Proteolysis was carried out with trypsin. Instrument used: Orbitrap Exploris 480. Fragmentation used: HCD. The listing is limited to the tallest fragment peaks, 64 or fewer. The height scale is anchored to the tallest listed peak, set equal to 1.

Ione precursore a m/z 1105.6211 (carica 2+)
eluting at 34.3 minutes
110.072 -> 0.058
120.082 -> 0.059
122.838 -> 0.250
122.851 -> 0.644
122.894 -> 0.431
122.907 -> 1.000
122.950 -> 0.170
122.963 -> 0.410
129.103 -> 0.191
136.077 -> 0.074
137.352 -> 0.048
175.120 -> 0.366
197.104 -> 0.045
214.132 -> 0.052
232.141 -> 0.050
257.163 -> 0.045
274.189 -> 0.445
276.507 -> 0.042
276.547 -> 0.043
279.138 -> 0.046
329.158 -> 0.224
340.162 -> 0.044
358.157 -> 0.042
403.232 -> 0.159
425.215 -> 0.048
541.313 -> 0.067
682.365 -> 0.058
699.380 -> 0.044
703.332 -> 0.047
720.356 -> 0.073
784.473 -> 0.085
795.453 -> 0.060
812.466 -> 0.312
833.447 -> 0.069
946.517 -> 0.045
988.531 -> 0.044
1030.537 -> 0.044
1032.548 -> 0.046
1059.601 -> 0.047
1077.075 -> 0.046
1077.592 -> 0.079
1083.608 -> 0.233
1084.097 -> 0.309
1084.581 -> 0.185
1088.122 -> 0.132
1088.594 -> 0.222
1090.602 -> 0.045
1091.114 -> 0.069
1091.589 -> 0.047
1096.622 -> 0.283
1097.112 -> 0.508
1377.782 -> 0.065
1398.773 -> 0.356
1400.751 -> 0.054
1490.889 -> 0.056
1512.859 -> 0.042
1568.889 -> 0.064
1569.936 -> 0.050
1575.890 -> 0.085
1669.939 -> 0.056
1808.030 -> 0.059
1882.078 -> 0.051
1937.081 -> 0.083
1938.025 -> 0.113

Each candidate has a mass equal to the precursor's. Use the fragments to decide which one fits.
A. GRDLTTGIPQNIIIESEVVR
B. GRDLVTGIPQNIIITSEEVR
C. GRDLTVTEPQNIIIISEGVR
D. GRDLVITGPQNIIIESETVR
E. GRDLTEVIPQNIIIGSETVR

Answer: B
Matched ions (b and y): 5 for A, 18 for B, 6 for C, 15 for D and 5 for E.

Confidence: confident, 99%
Marked peaks: {"175.120": "y1", "197.104": "b2-NH3", "214.132": "b2", "257.163": "y2-NH3", "274.189": "y2", "329.158": "b3", "340.162": "int(PQN)", "403.232": "y3", "425.215": "b4-NH3", "541.313": "b5", "682.365": "b7-NH3", "699.380": "b7", "703.332": "y6-NH3", "720.356": "y6", "784.473": "a8", "795.453": "b8-NH3", "812.466": "b8", "833.447": "y7", "946.517": "y8", "1059.601": "y9", "1096.622": "parent-H2O^2", "1097.112": "parent-NH3^2", "1377.782": "b13", "1398.773": "y12", "1490.889": "b14", "1568.889": "y14", "1669.939": "y15", "1808.030": "b17", "1882.078": "y17", "1937.081": "b18"}